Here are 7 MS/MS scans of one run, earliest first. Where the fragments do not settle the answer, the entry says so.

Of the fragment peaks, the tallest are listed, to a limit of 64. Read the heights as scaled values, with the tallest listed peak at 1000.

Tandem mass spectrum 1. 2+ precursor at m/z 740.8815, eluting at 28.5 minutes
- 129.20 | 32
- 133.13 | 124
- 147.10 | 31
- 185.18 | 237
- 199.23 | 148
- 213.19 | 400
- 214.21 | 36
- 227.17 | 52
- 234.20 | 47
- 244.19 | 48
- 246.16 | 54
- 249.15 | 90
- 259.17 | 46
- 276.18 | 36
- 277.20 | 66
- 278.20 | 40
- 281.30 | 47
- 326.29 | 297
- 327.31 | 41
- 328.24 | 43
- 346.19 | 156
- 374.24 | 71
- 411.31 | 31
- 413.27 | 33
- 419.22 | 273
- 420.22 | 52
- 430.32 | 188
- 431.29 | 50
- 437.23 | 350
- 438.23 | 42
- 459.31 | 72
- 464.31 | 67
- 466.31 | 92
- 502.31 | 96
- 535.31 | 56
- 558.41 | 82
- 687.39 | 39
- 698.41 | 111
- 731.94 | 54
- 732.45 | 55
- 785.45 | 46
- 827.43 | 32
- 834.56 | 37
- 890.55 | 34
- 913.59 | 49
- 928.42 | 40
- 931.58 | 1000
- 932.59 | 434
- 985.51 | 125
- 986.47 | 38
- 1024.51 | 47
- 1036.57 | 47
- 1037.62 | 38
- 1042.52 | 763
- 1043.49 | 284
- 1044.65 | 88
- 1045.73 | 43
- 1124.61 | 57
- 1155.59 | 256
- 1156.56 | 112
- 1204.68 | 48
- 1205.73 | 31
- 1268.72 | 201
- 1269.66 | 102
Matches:
#1 EFC[+57.0215]IPFEKPVSK: 0.99
Theoretical neutral mass: 1479.7432 Da; Bonds covered: 9 of 11; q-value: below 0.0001; Protein: Luciferase family protein (Nmar_1109, A9A4M7); Stretches of unproven order: E1-F2, P9-V10
Ions assigned:
129.20 → y1-H2O+
147.10 → y1+
234.20 → y2+
249.15 → a2+
259.17 → b2-H2O+
277.20 → b2+
413.27 → y4-NH3+
419.22 → b3-H2O+
420.22 → b3-H2O+ 13C
430.32 → y4+
431.29 → y4+ 13C
437.23 → b3+
438.23 → b3+ 13C
466.31 → y8++
558.41 → y5+
687.39 → y6+
731.94 → p-H2O++
834.56 → y7+
913.59 → y8-H2O+
931.58 → y8+
932.59 → y8+ 13C
1044.65 → y9+
1045.73 → y9+ 13C
1204.68 → y10+
1205.73 → y10+ 13C

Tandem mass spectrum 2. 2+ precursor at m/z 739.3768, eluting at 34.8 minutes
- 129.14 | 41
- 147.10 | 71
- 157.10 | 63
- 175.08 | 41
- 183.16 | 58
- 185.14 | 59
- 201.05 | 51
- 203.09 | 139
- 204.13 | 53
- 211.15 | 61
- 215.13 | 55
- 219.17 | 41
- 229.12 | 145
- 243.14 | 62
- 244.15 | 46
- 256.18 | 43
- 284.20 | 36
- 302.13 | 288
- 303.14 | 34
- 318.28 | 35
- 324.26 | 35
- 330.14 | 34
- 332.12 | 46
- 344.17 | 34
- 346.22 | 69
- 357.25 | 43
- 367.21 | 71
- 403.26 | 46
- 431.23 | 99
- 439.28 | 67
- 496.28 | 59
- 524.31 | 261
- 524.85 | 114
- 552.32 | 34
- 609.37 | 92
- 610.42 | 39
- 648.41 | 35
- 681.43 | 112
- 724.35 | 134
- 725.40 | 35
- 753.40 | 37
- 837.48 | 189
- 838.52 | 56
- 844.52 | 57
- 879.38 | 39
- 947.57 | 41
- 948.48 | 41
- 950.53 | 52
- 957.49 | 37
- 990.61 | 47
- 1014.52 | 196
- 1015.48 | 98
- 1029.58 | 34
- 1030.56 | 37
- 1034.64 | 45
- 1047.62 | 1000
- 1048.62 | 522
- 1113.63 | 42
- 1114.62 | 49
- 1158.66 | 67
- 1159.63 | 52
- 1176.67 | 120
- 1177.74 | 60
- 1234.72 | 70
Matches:
#1 SDVEPILDLEYGK: 0.99
Theoretical neutral mass: 1476.7348 Da; Bonds covered: 11 of 12; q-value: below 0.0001; Protein: ATP phosphoribosyltransferase (Nmar_1559, A9A5X7); Stretches of unproven order: S1-D2
Ions assigned:
129.14 → y1-H2O+
147.10 → y1+
175.08 → a2+
185.14 → b2-H2O+
203.09 → b2+
204.13 → y2+
284.20 → b3-H2O+
302.13 → b3+
367.21 → y3+
403.26 → a4+
431.23 → b4+
496.28 → y4+
524.31 → y9++
609.37 → y5+
610.42 → y5+ 13C
724.35 → y6+
725.40 → y6+ 13C
837.48 → y7+
838.52 → y7+ 13C
950.53 → y8+
1029.58 → y9-H2O+
1030.56 → y9-NH3+
1047.62 → y9+
1048.62 → y9+ 13C
1158.66 → y10-H2O+
1176.67 → y10+
1177.74 → y10+ 13C

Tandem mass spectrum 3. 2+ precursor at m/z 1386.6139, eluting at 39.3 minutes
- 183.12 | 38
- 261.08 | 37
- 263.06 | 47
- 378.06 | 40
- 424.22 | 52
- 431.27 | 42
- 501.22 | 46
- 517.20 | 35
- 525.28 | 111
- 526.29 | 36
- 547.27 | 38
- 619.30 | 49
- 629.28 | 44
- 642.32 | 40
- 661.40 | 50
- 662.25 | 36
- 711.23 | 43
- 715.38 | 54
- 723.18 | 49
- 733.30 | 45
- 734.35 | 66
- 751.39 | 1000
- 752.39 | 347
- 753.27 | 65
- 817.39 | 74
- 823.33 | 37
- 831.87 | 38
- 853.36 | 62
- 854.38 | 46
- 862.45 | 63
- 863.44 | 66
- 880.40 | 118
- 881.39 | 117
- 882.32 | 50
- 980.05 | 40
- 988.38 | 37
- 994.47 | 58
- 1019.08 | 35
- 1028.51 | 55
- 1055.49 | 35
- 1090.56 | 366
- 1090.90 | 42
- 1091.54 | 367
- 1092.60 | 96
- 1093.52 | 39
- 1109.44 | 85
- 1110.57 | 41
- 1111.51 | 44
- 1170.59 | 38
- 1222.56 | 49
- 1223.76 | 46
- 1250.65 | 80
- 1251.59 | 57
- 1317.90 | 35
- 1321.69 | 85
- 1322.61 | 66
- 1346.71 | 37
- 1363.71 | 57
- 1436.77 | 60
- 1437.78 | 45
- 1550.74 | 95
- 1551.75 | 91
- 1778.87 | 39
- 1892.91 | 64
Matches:
#1 FDADM[+15.9949]DGILDINDAC[+57.0215]PLEPETYNK: 0.99
Theoretical neutral mass: 2771.1942 Da; Bonds covered: 15 of 23; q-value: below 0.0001; Protein: Thrombospondin type 3 repeat (Nmar_1527, A9A4W9); Stretches of unproven order: F1-D2, A3-D6, G7-I8, P16-L17, P19-E20, N23-K24
Ions assigned:
261.08 → y2+
263.06 → b2+
424.22 → y3+
431.27 → b4-H2O+
525.28 → y4+
526.29 → y4+ 13C
711.23 → b6+
734.35 → y6-NH3+
751.39 → y6+
752.39 → y6+ 13C
853.36 → a8+
862.45 → y7-H2O+
880.40 → y7+
881.39 → b8+
882.32 → b8+ 13C
994.47 → b9+
1090.56 → y9+
1091.54 → b10-H2O+
1092.60 → b10-H2O+ 13C
1109.44 → b10+
1110.57 → b10+ 13C
1222.56 → b11+
1223.76 → b11+ 13C
1250.65 → y10+
1251.59 → y10+ 13C
1321.69 → y11+
1322.61 → y11+ 13C
1436.77 → y12+
1437.78 → y12+ 13C
1550.74 → y13+
1551.75 → y13+ 13C
1778.87 → y15+
1892.91 → b17+

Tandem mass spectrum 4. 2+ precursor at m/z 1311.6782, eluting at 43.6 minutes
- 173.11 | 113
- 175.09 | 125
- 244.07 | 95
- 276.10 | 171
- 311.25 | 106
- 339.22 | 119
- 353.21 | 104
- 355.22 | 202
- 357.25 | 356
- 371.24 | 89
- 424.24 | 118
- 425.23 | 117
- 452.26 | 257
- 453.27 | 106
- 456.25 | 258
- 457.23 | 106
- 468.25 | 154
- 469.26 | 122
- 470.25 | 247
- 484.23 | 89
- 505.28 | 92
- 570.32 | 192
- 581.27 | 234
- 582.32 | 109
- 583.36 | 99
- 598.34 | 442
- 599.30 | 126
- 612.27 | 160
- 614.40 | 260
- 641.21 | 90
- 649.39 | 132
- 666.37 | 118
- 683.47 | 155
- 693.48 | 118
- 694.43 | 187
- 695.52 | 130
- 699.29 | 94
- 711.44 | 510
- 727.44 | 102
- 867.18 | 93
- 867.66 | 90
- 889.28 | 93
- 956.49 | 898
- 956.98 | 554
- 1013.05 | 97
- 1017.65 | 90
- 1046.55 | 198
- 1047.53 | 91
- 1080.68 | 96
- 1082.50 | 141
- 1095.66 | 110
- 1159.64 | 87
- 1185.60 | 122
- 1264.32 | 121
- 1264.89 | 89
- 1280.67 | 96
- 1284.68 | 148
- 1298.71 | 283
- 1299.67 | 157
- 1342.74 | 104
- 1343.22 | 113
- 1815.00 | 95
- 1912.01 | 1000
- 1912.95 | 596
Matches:
#1 ENILQIPPTSAGEGTGSNEIPAWIK: 0.90
Theoretical neutral mass: 2621.3337 Da; Bonds covered: 8 of 24; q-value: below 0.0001; Protein: Peptidase (Nmar_1648, A9A1M9); Stretches of unproven order: E1-N2, P8-E19, P21-K25
Ions assigned:
244.07 → b2+
339.22 → b3-H2O+
357.25 → b3+
452.26 → b4-H2O+
470.25 → b4+
570.32 → a5+
581.27 → b5-NH3+
582.32 → b5-NH3+ 13C
598.34 → b5+
599.30 → b5+ 13C
614.40 → y5+
683.47 → a6+
693.48 → b6-H2O+
694.43 → b6-NH3+
711.44 → b6+
727.44 → y6+
956.49 → y19++
1013.05 → y20++
1815.00 → y18+
1912.01 → y19+
1912.95 → y19+ 13C

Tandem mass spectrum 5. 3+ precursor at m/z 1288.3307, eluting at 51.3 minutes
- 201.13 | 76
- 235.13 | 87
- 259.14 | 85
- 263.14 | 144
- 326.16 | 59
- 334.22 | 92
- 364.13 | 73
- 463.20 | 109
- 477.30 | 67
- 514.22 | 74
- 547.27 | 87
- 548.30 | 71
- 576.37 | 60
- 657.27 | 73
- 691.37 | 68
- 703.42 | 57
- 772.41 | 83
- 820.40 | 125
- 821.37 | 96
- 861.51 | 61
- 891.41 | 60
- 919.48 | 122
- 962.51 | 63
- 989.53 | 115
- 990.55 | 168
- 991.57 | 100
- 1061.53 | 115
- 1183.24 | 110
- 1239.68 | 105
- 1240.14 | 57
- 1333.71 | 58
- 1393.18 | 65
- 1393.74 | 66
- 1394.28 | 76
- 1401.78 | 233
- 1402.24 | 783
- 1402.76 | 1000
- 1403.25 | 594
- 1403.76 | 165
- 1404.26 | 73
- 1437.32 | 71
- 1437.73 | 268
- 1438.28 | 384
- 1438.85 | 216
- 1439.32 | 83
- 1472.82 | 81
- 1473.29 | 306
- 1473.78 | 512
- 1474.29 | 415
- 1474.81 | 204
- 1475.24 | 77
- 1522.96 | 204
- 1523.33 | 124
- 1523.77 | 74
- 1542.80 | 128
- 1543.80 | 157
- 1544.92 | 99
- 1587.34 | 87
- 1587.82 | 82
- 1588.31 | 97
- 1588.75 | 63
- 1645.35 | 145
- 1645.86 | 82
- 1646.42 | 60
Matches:
#1 VYAELDEVAAPEVIFASNTSTLPITEIANTTSRPDK: 0.90
Theoretical neutral mass: 3861.9524 Da; Bonds covered: 12 of 35; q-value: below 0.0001; Protein: 3-hydroxybutyryl-CoA dehydrogenase (Nmar_1028, A9A3J2); Stretches of unproven order: V1-Y2, P11-L22, P23-I27, A28-T30, T31-K36
Ions assigned:
235.13 → a2+
263.14 → b2+
334.22 → b3+
463.20 → b4+
576.37 → b5+
691.37 → b6+
703.42 → y6+
772.41 → y14++
820.40 → b7+
891.41 → a8+
919.48 → b8+
962.51 → a9+
989.53 → y9+
990.55 → b9+
991.57 → b9+ 13C
1061.53 → b10+
1401.78 → y26++
1437.32 → y27++
1472.82 → y28++
1542.80 → y14+

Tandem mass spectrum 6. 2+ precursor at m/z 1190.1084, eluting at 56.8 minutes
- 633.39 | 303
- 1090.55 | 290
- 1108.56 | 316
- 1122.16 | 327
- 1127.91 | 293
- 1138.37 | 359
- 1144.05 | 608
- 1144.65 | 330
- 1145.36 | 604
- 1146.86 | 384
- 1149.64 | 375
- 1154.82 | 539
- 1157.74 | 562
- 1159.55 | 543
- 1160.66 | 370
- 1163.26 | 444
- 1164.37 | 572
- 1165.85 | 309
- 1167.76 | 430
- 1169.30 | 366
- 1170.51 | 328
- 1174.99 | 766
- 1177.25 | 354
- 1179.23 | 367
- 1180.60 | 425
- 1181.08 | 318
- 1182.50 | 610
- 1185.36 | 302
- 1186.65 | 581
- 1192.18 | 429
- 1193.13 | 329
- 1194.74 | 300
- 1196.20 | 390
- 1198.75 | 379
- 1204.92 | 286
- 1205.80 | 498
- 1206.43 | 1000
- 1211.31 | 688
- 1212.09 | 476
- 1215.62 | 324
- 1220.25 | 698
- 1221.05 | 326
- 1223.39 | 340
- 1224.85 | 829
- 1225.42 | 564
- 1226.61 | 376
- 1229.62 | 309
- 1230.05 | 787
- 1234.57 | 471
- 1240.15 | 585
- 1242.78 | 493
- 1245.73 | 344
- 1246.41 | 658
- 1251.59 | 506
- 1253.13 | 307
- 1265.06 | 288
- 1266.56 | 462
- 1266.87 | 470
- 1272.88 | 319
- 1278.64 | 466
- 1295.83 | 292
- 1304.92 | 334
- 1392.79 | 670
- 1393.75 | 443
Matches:
#1 TFAKVETSGENSRIGHEFTLR: 0.60
Ions assigned:
1181.08 → p-H2O++
1215.62 → y10+
1251.59 → b12+

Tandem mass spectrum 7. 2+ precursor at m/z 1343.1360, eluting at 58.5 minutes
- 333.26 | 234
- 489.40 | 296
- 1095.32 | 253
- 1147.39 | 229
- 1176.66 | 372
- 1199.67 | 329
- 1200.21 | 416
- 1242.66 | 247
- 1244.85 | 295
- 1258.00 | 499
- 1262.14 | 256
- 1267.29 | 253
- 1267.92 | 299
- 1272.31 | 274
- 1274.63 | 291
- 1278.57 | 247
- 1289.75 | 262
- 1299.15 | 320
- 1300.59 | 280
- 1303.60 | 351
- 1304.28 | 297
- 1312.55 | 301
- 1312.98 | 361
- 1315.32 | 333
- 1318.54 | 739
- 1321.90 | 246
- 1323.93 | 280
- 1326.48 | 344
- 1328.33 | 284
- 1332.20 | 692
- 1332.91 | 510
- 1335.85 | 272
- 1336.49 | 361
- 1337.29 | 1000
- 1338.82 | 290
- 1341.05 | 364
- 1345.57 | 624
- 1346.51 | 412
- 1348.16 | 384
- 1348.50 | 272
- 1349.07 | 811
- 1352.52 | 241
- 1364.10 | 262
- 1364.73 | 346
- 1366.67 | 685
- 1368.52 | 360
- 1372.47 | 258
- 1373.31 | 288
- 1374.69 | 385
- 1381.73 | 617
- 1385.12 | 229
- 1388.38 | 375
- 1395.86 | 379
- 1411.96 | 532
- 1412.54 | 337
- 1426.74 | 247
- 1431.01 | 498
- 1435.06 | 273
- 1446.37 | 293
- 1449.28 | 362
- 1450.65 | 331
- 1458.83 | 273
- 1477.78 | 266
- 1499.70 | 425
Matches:
#1 TADPLGGSYYLEELSDQIEDGVWK: 0.90
Theoretical neutral mass: 2684.2494 Da; Bonds covered: 5 of 23; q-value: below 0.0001; Protein: Methylmalonyl-CoA mutase, large subunit (Nmar_0954, A9A2D9); Stretches of unproven order: T1-D3, P4-E13, S15-D20, G21-V22, W23-K24
Ions assigned:
333.26 → y2+
489.40 → y4+
1176.66 → y10+
1199.67 → y21++
1289.75 → y11+

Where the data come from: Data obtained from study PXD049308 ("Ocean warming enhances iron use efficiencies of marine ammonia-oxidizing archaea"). Source organism: Nitrosopumilus maritimus SCM1. The study asks how growth temperature and iron availability interact to shape iron requirements and iron use efficiency in the marine ammonia-oxidizing archaeon Nitrosopumilus maritimus SCM1. Cultures were grown at 23, 27 and 32 °C under low-iron (250 nM) and high-iron (1.25 µM) conditions, and whole-cell proteomes were compared. Sample conditions: strain: SCM1; material: whole cells; medium: trace metal clean medium with 1 mM ammonia. Protease for the digest: trypsin. The instrument in this experiment was Orbitrap Fusion. Fragment tolerance: 0.5 m/z.